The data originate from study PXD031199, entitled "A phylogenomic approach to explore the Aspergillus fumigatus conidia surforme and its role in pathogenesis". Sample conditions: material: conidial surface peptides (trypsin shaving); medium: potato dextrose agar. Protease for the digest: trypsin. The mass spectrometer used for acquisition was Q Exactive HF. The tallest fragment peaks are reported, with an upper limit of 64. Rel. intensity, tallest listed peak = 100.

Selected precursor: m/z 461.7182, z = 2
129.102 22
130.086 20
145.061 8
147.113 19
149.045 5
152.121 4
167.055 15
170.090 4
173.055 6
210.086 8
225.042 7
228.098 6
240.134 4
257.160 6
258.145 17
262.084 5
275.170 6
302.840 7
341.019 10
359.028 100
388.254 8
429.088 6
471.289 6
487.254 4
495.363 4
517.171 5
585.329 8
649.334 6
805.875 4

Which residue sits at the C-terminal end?
Lysine, written K.

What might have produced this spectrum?
1. DGTNM[+15.9949]IQK	0.99

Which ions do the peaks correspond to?
147.113: y1, 275.170: y2, 388.254: y3, 649.334: y5, 173.055: b2, 129.102: y1-H2O, 130.086: y1-NH3, 257.160: y2-H2O, 258.145: y2-NH3, 471.289: y4-CH4SO, 517.171: b5-H2O, 145.061: a2